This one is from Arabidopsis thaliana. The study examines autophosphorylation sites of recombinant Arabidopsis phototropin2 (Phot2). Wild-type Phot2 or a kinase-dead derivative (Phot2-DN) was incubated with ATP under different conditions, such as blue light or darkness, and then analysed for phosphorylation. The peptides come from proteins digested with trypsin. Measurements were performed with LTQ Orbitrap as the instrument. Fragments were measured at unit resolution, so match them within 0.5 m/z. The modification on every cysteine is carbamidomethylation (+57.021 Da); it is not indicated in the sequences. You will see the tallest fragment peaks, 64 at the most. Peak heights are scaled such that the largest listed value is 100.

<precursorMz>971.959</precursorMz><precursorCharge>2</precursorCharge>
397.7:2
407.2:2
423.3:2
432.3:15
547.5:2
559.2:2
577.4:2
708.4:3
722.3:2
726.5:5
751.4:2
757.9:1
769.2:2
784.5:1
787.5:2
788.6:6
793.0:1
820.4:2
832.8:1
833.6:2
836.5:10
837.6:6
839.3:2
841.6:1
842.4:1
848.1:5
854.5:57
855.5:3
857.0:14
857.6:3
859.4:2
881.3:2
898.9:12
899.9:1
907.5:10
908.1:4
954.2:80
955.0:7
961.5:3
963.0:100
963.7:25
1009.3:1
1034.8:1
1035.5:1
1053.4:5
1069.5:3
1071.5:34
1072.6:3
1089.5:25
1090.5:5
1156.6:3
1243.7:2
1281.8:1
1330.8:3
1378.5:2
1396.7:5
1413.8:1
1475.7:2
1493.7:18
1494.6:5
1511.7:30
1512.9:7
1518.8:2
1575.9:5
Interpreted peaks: 432.3 -> y4, 547.5 -> y5, 854.5 -> y8, 1069.5 -> y10, 1156.6 -> y11, 1243.7 -> y12, 1330.8 -> y13, 1518.8 -> y15, 1575.9 -> y16, 788.6 -> y16++, 857.0 -> y17++, 907.5 -> y18++, 787.5 -> b8, 961.5 -> b10, 1089.5 -> b11, 1396.7 -> b14, 1511.7 -> b15, 836.5 -> y8-H2O, 1413.8 -> y14-H2O, 1071.5 -> b11-H2O, 1493.7 -> b15-H2O, 963.0 -> precursor-H2O++, 837.6 -> y8-H2O M+1, 855.5 -> y8 M+1, 1090.5 -> b11 M+1, 1494.6 -> b15-H2O M+1, 1512.9 -> b15 M+1
Interpretation: ETHGSTSSSSKPPLDGNNK
Estimated confidence: 99%
Not ruled out: n/a
PTMs: none; Calculated monoisotopic mass: 1941.9028 Da; Backbone bonds with an ion: 12 of 18; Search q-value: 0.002; Protein match: Phototropin-2 (PHOT2, P93025); Neutral mass: 1941.903 Da; Order not fixed by the main ion series: S5-T6, P12-L14, G16-K19